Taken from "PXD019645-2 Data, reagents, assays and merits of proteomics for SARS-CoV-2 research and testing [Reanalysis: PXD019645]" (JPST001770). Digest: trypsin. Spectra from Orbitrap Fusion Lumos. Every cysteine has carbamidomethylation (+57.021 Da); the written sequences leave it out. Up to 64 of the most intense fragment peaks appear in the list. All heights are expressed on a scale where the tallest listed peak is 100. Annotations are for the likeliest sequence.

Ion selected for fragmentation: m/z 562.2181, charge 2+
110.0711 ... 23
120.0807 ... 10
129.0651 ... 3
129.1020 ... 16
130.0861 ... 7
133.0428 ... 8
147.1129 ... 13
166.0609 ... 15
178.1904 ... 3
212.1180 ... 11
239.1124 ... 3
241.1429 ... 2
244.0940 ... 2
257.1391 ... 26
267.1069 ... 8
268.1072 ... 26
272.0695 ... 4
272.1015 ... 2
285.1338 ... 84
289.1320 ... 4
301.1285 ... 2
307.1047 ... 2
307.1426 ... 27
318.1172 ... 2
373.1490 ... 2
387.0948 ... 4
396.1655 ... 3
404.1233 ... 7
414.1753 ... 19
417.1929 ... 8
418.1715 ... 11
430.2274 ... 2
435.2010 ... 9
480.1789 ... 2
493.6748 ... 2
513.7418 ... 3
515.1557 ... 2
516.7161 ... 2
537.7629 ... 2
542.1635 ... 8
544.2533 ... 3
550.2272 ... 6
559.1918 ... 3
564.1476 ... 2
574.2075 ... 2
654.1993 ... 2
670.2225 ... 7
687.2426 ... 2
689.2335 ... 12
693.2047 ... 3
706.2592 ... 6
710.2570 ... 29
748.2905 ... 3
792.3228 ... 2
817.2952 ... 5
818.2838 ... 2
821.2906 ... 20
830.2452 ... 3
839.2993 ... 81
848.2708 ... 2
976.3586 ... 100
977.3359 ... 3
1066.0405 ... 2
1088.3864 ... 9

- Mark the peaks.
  [(147.1129, "y1 +K"), (307.1426, "y2 +C"), (435.2010, "y3 +Q"), (550.2272, "y4 +D"), (710.2570, "y5 +C"), (839.2993, "y6 +E"), (976.3586, "y7 +H"), (285.1338, "b2 +FH"), (414.1753, "b3 +E"), (574.2075, "b4 +C"), (689.2335, "b5 +D"), (817.2952, "b6 +Q"), (129.1020, "y1-H2O"), (130.0861, "y1-NH3"), (289.1320, "y2-H2O"), (417.1929, "y3-H2O"), (418.1715, "y3-NH3"), (267.1069, "y4-NH3²⁺"), (821.2906, "y6-H2O"), (396.1655, "b3-H2O"), (257.1391, "a2"), (244.0940, "int(DQ)"), (404.1233, "int(CDQ)"), (542.1635, "int(HECD)"), (110.0711, "H immonium"), (120.0807, "F immonium"), (133.0428, "C(cam) immonium")]

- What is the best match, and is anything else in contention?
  {"FHECDQCK": "firm, 99%"}

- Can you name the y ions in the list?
  y1, y2, y3, y4, y5, y6 and y7.